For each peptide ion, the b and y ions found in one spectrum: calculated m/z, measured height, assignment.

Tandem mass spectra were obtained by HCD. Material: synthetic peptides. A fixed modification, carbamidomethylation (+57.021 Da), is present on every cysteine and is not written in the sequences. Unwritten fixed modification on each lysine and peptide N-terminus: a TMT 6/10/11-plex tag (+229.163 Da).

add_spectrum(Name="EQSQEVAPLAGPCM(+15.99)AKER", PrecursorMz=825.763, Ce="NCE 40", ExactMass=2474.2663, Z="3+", msms=[(175.119, 15, "y1"), (304.162, 2, "y2"), (331.213, 12, "y3++"), (359.213, 22, "b1"), (366.732, 4, "y4++"), (487.271, 24, "b2"), (574.303, 19, "b3"), (597.302, 2, "y8++"), (632.821, 1, "y9++"), (661.419, 2, "y3"), (702.362, 34, "b4"), (732.457, 5, "y4"), (737.889, 2, "y11++"), (773.408, 1, "y12++"), (831.405, 100, "b5"), (930.473, 45, "b6"), (1001.510, 52, "b7"), (1098.563, 3, "b8"), (1136.575, 1, "y7"), (1193.597, 3, "y8"), (1211.647, 5, "b9"), (1264.634, 2, "y9"), (1282.684, 3, "b10"), (1339.706, 2, "b11"), (1474.771, 2, "y11")])

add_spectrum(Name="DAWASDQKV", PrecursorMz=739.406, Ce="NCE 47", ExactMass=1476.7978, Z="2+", msms=[(345.197, 100, "b1"), (416.234, 58, "b2"), (475.344, 10, "y2"), (602.314, 26, "b3"), (603.403, 12, "y3"), (673.351, 12, "b4"), (718.430, 2, "y4"), (760.383, 4, "b5"), (805.462, 3, "y5"), (875.410, 14, "b6"), (1003.468, 2, "b7")])

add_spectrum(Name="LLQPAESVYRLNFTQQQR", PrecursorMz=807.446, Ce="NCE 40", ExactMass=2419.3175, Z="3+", msms=[(175.119, 31, "y1"), (343.254, 36, "b1"), (431.236, 3, "y3"), (456.338, 26, "b2"), (559.295, 4, "y4"), (584.397, 42, "b3"), (595.823, 1, "y9++"), (660.342, 6, "y5"), (677.355, 2, "y10++"), (681.450, 3, "b4"), (693.901, 3, "b10++"), (726.889, 1, "y11++"), (750.443, 1, "b11++"), (752.487, 7, "b5"), (770.405, 8, "y12++"), (807.464, 100, "b12++"), (834.926, 1, "y13++"), (881.529, 7, "b6"), (918.971, 15, "y15++"), (921.454, 11, "y7"), (931.522, 3, "b14++"), (968.561, 7, "b7"), (983.000, 4, "y16++"), (995.552, 3, "b15++"), (1034.538, 14, "y8"), (1039.542, 10, "y17++"), (1059.581, 2, "b16++"), (1067.630, 4, "b8"), (1123.610, 6, "b17++")])

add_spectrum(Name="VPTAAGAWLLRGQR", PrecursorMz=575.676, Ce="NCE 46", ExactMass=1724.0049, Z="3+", msms=[(175.119, 65, "y1"), (303.178, 5, "y2"), (329.239, 100, "b1"), (360.199, 33, "y3"), (371.738, 4, "y6++"), (464.777, 4, "y7++"), (516.300, 6, "y4"), (527.339, 23, "b3"), (528.807, 4, "y9++"), (564.325, 4, "y10++"), (598.376, 48, "b4"), (599.844, 8, "y11++"), (650.368, 11, "y12++"), (669.413, 10, "b5"), (698.894, 32, "y13++"), (726.435, 49, "b6"), (797.472, 24, "b7"), (983.551, 9, "b8"), (1127.643, 6, "y10")])

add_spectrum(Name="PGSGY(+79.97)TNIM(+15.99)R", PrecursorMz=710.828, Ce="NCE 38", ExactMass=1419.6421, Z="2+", msms=[(175.119, 100, "y1"), (322.154, 7, "y2"), (327.223, 3, "b1"), (384.244, 17, "b2"), (435.238, 3, "y3"), (471.276, 14, "b3"), (528.298, 11, "b4"), (549.281, 2, "y4"), (650.329, 3, "y5"), (771.328, 19, "b5"), (872.375, 9, "b6"), (986.418, 44, "b7"), (1099.502, 20, "b8"), (1246.538, 6, "b9")])